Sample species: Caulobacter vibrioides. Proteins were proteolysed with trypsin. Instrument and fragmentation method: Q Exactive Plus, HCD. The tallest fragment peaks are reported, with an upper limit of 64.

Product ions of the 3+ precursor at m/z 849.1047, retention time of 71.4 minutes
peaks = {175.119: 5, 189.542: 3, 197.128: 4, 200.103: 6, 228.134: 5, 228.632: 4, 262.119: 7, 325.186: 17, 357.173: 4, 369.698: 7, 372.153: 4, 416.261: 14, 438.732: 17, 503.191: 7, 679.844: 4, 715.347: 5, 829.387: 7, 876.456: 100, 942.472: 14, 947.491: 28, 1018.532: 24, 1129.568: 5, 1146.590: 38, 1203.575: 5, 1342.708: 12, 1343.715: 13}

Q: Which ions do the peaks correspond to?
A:
m/z 175.119: y1+
m/z 197.128: PV internal
m/z 200.103: QA internal
m/z 228.134: LN internal
m/z 262.119: FN internal
m/z 325.186: PVQ internal
m/z 372.153: NQE internal
m/z 416.261: y3+
m/z 438.732: y7++
m/z 503.191: b4+
m/z 715.347: b6+
m/z 829.387: b7+
m/z 876.456: y7+
m/z 942.472: b8+
m/z 947.491: y8+
m/z 1018.532: y9+
m/z 1129.568: y10-NH3+
m/z 1146.590: y10+
m/z 1203.575: b10+
m/z 1342.708: y12+
m/z 1343.715: y12+ M+1

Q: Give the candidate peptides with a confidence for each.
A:
* MNQEVLNIFNPVQAAPTFDQIR (near certain)

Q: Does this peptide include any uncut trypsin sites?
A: Zero.

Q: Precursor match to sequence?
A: Calculated m/z 849.1004 implies an error of +5.0 ppm.